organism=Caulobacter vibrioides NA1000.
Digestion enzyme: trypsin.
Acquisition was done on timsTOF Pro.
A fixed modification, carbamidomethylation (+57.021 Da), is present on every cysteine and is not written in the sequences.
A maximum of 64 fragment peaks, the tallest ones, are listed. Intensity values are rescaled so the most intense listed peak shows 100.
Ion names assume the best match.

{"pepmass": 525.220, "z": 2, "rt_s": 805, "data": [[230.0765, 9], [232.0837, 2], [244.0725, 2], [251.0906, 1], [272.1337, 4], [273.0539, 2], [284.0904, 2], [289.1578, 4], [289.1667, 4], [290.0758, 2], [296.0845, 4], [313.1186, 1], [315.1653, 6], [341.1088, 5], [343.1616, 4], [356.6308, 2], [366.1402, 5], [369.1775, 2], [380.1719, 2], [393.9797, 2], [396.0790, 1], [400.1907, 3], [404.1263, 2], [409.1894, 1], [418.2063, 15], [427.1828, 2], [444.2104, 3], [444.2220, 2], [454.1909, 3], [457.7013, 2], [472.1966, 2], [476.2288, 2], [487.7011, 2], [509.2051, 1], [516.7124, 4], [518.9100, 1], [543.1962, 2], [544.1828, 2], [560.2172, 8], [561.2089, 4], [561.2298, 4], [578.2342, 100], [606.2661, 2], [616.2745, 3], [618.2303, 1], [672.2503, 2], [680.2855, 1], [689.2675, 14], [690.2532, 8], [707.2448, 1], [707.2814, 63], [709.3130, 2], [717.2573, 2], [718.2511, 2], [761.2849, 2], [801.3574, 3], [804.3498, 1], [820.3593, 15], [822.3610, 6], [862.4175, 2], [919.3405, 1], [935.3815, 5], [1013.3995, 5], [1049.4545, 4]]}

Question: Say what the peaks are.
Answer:
* 289.1578 = y2 +NR
* 418.2063 = y3 +E
* 578.2342 = y4 +C
* 707.2814 = y5 +E
* 820.3593 = y6 +L
* 935.3815 = y7 +D
* 230.0765 = b3 +GGD
* 343.1616 = b4 +L
* 472.1966 = b5 +E
* 761.2849 = b7 +CE
* 272.1337 = y2-NH3
* 400.1907 = y3-H2O
* 560.2172 = y4-H2O
* 561.2089 = y4-NH3
* 689.2675 = y5-H2O
* 690.2532 = y5-NH3
* 487.7011 = y8-H2O++
* 454.1909 = b5-H2O
* 315.1653 = a4
* 444.2104 = a5
* 516.7124 = parent-NH3++

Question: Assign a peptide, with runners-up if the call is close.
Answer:
1) GGDLECENR | 99%